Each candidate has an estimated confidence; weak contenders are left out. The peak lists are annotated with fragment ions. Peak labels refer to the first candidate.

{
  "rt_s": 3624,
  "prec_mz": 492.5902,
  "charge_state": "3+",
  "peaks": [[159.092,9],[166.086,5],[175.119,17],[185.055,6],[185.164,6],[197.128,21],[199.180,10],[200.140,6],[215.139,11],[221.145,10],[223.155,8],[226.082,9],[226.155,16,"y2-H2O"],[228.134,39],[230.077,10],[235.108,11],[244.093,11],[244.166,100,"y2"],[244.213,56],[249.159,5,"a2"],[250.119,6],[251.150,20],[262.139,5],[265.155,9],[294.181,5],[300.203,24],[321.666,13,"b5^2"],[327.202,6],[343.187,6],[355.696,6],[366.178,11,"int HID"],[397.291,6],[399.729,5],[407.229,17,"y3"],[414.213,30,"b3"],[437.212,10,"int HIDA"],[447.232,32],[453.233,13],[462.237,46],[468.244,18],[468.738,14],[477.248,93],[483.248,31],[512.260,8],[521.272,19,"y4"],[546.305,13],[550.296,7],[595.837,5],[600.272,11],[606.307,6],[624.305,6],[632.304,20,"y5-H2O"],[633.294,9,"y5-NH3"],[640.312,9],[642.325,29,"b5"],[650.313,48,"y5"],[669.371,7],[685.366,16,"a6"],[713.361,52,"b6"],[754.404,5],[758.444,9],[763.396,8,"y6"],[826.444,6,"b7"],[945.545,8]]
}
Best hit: YLHIDALENYPK (99%)
PTMs: none; Molecular formula: C69H102N16O20; Explained intensity: 37%; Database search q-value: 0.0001; Measured neutral mass: 1474.749 Da

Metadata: Species of origin: Entamoeba histolytica HM-1:IMSS. DSP crosslinking, anti-HA agarose immunoprecipitation, HA-peptide elution; SP3 cleanup, reduction/alkylation, on-bead trypsin digestion; nanoLC C18 reverse-phase, Orbitrap Fusion Lumos DDA with HCD; Mascot/Scaffold search. Conditions of this sample: strain: HM-1:IMSS; material: trophozoites; genotype: empty vector (pEhEx-HA mock); treatment: DSP crosslinking; medium: BIS medium; extract: anti-HA co-immunoprecipitation eluate. enzyme=trypsin. Run on Orbitrap Fusion Lumos.